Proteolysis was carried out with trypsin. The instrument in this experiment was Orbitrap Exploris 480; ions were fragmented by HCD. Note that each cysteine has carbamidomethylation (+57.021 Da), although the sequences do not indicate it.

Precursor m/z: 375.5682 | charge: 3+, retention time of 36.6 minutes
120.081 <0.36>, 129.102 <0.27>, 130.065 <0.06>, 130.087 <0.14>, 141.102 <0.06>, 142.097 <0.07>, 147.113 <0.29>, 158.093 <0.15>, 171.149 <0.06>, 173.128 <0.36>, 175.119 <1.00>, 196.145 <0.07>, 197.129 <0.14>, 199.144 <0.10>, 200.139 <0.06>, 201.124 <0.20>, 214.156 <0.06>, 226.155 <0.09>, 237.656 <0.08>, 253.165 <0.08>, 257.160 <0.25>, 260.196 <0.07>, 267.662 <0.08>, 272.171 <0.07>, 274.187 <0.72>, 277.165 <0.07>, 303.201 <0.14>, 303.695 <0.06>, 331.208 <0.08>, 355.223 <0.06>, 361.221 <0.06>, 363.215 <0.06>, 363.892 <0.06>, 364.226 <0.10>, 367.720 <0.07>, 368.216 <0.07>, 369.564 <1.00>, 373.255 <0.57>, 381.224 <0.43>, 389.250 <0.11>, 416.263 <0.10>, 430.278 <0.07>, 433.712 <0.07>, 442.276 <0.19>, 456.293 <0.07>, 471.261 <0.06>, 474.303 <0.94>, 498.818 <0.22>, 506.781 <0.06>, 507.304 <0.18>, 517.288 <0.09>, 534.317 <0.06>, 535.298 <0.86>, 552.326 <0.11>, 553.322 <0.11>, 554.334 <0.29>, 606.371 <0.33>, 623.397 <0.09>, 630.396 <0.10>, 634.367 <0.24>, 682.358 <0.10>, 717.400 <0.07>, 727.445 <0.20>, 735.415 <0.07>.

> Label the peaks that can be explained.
{"175.119": "y1", "369.564": "precursor-H2O^3", "474.303": "y4", "535.298": "b5-NH3", "274.187": "y2", "373.255": "y3", "381.224": "b3-NH3", "173.128": "internal VT-CO", "257.160": "y2-NH3", "634.367": "b6-NH3", "498.818": "y9^2", "201.124": "internal VT", "727.445": "y7", "442.276": "y8^2", "158.093": "y1-NH3", "552.326": "b5", "364.226": "y7^2", "199.144": "internal VV", "630.396": "y6", "237.656": "y4^2", "267.662": "b5-H2O^2", "735.415": "b7-NH3", "456.293": "y4-H2O", "367.720": "b7-H2O^2", "171.149": "internal VV-CO", "214.156": "a2", "534.317": "b5-H2O", "355.223": "y7-H2O^2"}

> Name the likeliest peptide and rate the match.
1. QLRPGVTVVR 99%

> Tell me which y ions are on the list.
y1, y2, y3, y4, y6, y7, y8 and y9.